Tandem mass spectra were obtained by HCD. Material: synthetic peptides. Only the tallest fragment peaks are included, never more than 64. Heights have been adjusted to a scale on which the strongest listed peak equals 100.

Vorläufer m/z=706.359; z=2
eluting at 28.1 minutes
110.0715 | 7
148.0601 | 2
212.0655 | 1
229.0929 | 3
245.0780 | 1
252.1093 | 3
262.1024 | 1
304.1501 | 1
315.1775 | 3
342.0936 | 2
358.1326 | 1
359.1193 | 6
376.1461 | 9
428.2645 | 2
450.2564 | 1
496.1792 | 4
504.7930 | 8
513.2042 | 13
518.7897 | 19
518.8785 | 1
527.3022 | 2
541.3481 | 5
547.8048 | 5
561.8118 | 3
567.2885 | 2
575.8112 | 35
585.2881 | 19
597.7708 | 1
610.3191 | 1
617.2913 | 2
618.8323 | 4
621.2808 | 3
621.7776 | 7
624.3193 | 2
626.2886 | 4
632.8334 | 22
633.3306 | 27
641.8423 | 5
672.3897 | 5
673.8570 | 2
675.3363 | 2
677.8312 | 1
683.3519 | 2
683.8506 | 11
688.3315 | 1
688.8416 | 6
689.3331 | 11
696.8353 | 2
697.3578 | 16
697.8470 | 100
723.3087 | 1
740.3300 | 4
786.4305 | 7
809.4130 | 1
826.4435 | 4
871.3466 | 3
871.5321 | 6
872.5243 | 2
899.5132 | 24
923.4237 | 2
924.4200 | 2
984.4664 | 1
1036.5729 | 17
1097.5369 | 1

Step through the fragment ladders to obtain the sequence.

The neutral mass of the precursor (m/z 706.359, 2+) is 1410.703 Da.

The y series is read from the C-terminus and starts from water plus a proton (19.018):
y1 148.0601: +129.0423 = E
y2 262.1024: +114.0423 = N
y3 376.1461: +114.0437 = N
y4 513.2042: +137.0581 = H
y5 626.2886: +113.0844 = L/I
y6 740.3300: +114.0414 = N
y8 984.4664: +244.1364 = maybe F + P, or L/I + M; order not shown
y9 1097.5369: +113.0705 = L/I
Final y -> MH+: 314.17 = maybe K + W; order not shown

The b series is read from the N-terminus and starts from a proton (1.007):
b? 315.1775: +314.1702 = maybe K + W; order not shown
b? 428.2645: +113.0870 = L/I
b? 541.3481: +113.0836 = L/I
b? 672.3897: +131.0416 = M
b? 786.4305: +114.0408 = N
b? 899.5132: +113.0827 = L/I
b? 1036.5729: +137.0597 = H
Last b -> MH+ - H2O (whole peptide): 357.13 = a gap that this step does not resolve

That gives [314.1702]LLMNLHNNE; these steps do not settle the rest. L stands for leucine or isoleucine, which have the same mass.

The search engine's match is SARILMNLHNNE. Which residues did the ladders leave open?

The gap of 314.1702 is SAR, calculated 314.170.
Peptide mass: 1410.704 Da (calculated).

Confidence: high
What each peak is:
Imm-H: 110.0715
y1: 148.0601
int(NN): 229.0929
y2-NH3: 245.0780
int(HN): 252.1093
y2: 262.1024
b3: 315.1775
y3-H2O: 358.1326
y3-NH3: 359.1193
y3: 376.1461
b4: 428.2645
b8++: 450.2564
y4-NH3: 496.1792
y4: 513.2042
b9++: 518.7897
b5: 541.3481
b10++: 575.8112
b11-NH3++: 624.3193
y5: 626.2886
b11++: 632.8334
b11++ M+1: 633.3306
b6: 672.3897
p-H2O++: 697.3578
p-NH3++: 697.8470
y6-NH3: 723.3087
y6: 740.3300
b7: 786.4305
b8: 899.5132
y8: 984.4664
b9: 1036.5729
y9: 1097.5369